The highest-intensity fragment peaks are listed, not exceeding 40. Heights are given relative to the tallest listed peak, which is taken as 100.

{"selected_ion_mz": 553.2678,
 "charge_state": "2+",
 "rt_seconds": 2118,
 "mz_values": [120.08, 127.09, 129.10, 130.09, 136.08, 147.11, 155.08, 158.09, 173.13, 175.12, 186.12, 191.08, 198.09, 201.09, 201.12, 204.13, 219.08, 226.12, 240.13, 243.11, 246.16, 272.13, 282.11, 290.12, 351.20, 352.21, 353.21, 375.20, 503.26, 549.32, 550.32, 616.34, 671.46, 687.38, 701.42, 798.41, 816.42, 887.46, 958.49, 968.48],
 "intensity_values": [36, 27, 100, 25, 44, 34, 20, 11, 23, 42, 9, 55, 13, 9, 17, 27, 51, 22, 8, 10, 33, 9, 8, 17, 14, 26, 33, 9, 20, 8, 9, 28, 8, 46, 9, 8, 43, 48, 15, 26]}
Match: M(+15.99)AAEALQEAR - 99%
PTMs: oxidation on M1
Monoisotopic mass: 1104.5234 Da
Mass error: -2.1 ppm
Share of listed intensity explained: 49%
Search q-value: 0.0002
From protein: Metalloprotease TldD/E C-terminal domain-containing protein (TDE_2405, Q73JL3)
Protein positions: 83-92
Observed mass: 1104.521 Da
Residues the ladder does not order: none
Interpreted peaks:
ion	m/z
y1	175.12
y2	246.16
y3	375.20
y4	503.26
y5	616.34
y6	687.38
y7	816.42
y8	887.46
y9	958.49
b2	219.08
b3	290.12
y1-NH3	158.09
y7-H2O	798.41
b2-CH4SO	155.08
b3-CH4SO	226.12
a2	191.08
internal AE	201.09
internal AAE	272.13

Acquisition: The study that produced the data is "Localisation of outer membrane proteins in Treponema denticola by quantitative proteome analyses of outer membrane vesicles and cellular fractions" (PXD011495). Sample from Treponema denticola ATCC 35405. Sample details: strain: ATCC 35405. The digesting enzyme was trypsin. Which instrument? Q Exactive.